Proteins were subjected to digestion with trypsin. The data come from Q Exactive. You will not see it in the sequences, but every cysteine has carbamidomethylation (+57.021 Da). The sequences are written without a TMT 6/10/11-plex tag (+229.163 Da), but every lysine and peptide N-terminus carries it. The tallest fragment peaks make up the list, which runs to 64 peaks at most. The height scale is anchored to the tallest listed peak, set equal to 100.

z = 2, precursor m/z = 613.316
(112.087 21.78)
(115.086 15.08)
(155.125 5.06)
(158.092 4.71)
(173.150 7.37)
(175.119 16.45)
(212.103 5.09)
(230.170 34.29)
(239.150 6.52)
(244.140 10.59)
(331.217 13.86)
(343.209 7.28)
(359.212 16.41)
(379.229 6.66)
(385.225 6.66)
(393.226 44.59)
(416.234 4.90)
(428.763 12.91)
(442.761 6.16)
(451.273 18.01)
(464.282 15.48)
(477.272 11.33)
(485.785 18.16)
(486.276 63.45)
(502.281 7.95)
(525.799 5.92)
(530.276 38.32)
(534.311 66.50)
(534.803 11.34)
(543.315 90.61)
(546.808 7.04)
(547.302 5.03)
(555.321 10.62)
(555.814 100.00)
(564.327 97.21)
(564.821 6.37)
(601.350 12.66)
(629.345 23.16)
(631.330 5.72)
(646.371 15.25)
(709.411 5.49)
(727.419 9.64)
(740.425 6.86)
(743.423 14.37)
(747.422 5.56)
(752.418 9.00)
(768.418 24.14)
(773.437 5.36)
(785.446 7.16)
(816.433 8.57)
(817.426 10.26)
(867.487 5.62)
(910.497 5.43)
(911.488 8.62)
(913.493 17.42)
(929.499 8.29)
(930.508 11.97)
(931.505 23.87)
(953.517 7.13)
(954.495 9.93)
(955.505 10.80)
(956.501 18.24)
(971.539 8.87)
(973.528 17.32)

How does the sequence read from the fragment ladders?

Precursor m/z = 613.316, charge = 2+, neutral mass = 1224.617 Da.

The b ions, taken from the N-terminus, build up from a proton (1.007):
b1 359.212: +358.205 = E with the terminal +229.16
b2 416.234: +57.022 = G
b3 530.276: +114.042 = N
b4 629.345: +99.069 = V
b5 785.446: +156.101 = R
What remains between the final b ion and the whole peptide (MH+, less water)? 422.17 = a gap, left open

Partial sequence: EGNVR[gap 422.17].

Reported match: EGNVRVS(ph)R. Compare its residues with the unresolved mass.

422.17 Da is VS(ph)R, whose residues add up to 422.168.
Whole peptide: calculated 1224.618 Da, measured 1224.617.

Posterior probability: 0.99
Fragment matches: 112.087 [Imm-R-NH3] | 158.092 [y1-NH3] | 175.119 [y1] | 230.170 [cleaved tag] | 244.140 [y2-H3PO4] | 331.217 [a1] | 343.209 [y3-H3PO4] | 359.212 [b1] | 385.225 [y7-H3PO4++] | 393.226 [b5++] | 416.234 [b2] | 442.761 [b6++] | 477.272 [b7-H3PO4++] | 502.281 [a3] | 530.276 [b3] | 564.327 [precursor-H3PO4++] | 601.350 [a4] | 629.345 [b4] | 768.418 [b5-NH3] | 785.446 [b5] | 867.487 [b6-NH3]